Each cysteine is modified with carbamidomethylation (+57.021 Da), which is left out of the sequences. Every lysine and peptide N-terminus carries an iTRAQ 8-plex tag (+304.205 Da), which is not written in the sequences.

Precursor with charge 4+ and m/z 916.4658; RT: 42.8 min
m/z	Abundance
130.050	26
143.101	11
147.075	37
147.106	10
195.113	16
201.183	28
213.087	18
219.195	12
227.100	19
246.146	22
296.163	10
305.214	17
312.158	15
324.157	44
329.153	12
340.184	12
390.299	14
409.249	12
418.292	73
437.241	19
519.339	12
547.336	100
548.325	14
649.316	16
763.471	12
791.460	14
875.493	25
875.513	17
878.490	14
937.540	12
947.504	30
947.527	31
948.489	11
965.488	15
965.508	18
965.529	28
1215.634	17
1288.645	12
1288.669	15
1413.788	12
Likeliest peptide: IEPFSSPPELPDVMKPQDSGGSANEQAVQ (0.90)
Chemical formula: C145[13C]14H252N40[15N]2O54S
Precursor mass error: -1.5 ppm
Share of listed intensity explained: 67%
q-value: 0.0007
Protein match: Elongin-B (Elob, P62869)
Organism: Mus musculus
Observed mass: 3661.834 Da
Residues the ladder does not order: P3-F4, P7-E9, L10-A27
Fragment ions: 547.34: b2, 418.29: b1, 324.16: int PPE, 147.08: y1, 947.50: b6-H2O, 965.53: b6, 130.05: y1-NH3, 875.49: int PDVMK, 246.15: y2, 437.24: int PPEL, 227.10: int EP, 213.09: int PD, 305.21: whole tag, 649.32: int PPELPD, 195.11: int PP, 1288.67: b9, 390.30: a1, 791.46: b4, 878.49: b5, 340.18: int PEL, 519.34: a2

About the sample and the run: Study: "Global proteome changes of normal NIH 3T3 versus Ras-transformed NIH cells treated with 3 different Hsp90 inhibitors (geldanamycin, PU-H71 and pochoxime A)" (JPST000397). The sample originates from Mus musculus. Recorded for this sample: material: cultured fibroblast cells; time: 24 h treatment; medium: DMEM with 10% fetal bovine serum; mixed in run: normal NIH-3T3 and Ras-transformed NIH-3T3 cells treated with vehicle (DMSO), geldanamycin, PU-H71 or pochoxime A. The digesting enzyme was trypsin. Instrument = TripleTOF 5600.